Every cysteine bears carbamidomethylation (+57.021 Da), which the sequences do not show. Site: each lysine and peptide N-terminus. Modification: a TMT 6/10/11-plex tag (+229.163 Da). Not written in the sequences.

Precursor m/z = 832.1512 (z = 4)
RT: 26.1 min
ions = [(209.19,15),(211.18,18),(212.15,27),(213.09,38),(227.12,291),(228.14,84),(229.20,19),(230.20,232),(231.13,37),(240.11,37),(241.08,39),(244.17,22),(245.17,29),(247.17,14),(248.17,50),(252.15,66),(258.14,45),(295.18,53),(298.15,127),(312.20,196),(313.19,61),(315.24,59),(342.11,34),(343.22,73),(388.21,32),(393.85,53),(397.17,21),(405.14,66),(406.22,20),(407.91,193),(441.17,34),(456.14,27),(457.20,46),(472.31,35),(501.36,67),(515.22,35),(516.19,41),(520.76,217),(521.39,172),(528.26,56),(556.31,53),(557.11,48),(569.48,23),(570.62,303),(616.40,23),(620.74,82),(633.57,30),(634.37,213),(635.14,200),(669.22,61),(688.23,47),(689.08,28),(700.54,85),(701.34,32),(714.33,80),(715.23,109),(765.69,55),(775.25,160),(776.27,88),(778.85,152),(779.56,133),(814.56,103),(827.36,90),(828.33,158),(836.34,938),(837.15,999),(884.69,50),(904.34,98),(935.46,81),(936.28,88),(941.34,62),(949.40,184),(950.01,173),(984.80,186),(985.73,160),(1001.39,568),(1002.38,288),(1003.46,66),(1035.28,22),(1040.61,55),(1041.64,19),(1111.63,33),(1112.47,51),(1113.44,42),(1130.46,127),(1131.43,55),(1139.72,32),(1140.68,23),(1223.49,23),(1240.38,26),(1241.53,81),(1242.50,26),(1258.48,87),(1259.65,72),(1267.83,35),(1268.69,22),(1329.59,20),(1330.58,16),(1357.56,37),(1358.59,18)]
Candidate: INKPEVQCEDPEAVQEPESCSEHR
Match probability: 0.99
Molecular formula: C132[13C]8H223N37[15N]2O50S2
Monoisotopic mass: 3324.5757 Da
Precursor error: +0.0 ppm
Intensity explained: 49%
Bond coverage: 18 of 23
Species: Mus musculus
Order taken from the database: N2-K3, P4-E5, C8-D10, H23-R24
Explained peaks:
mz,ion
295.18,y2-NH3
312.20,y2
315.24,a1
343.22,b1
388.21,y6²⁺
407.91,b3²⁺
441.17,y3
520.76,b5²⁺
528.26,y4
570.62,b6²⁺
634.37,b7²⁺
688.23,y5
715.23,y12²⁺
775.25,y6
776.27,y6 isotope
779.56,y13²⁺
814.56,b3
836.34,b10²⁺
904.34,y7
949.40,b12²⁺
1001.39,y8
1002.38,y8 isotope
1040.61,b5
1041.64,b5 isotope
1112.47,y9-H2O
1130.46,y9
1131.43,y9 isotope
1139.72,b6
1140.68,b6 isotope
1241.53,y10-NH3
1242.50,y10-NH3 isotope
1258.48,y10
1259.65,y10 isotope
1267.83,b7
1268.69,b7 isotope
1357.56,y11
1358.59,y11 isotope

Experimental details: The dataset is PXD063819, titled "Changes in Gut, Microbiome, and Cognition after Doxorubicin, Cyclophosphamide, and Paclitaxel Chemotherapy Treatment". Material from Mus musculus was analysed. Digestion protease: trypsin. The mass spectrometer used for acquisition was Orbitrap Eclipse. Fragment masses are of low resolution, good to about 0.5 m/z.